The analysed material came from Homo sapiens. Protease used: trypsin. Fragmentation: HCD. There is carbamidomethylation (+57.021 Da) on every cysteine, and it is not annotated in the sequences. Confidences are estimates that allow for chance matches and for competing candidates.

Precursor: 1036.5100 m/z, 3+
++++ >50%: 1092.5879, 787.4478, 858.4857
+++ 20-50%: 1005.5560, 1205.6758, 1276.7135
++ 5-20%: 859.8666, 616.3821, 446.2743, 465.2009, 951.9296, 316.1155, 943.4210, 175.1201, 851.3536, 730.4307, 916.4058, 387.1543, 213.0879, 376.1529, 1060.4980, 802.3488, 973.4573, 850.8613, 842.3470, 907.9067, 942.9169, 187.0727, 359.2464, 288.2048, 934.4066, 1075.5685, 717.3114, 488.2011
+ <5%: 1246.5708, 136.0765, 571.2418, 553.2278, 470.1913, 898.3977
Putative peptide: ADEATTQKQSGEDNQDLAISFAGNGLSALR (0.99)
PTMs: none
Molecular formula: C128H207N39O51
Theoretical neutral mass: 3106.4803 Da
Error: +9.0 ppm
Bond coverage: 22 of 29
Fragment annotation:
| m/z | ion |
|---|---|
| 1092.5879 | y11+ |
| 787.4478 | y8+ |
| 858.4857 | y9+ |
| 1005.5560 | y10+ |
| 1205.6758 | y12+ |
| 1276.7135 | y13+ |
| 859.8666 | b16++ |
| 616.3821 | y6+ |
| 446.2743 | y4+ |
| 951.9296 | b18++ |
| 316.1155 | b3+ |
| 943.4210 | b18-NH3++ |
| 175.1201 | y1+ |
| 851.3536 | b16-NH3++ |
| 730.4307 | y7+ |
| 916.4058 | b17++ |
| 387.1543 | b4+ |
| 1060.4980 | b10+ |
| 802.3488 | b15++ |
| 973.4573 | b9+ |
| 850.8613 | b16-H2O++ |
| 942.9169 | b18-H2O++ |
| 187.0727 | b2+ |
| 359.2464 | y3+ |
| 288.2048 | y2+ |
| 1075.5685 | y11-NH3+ |
| 717.3114 | b7+ |
| 488.2011 | b5+ |
| 1246.5708 | b12+ |
| 571.2418 | b6-H2O+ |
| 470.1913 | b5-H2O+ |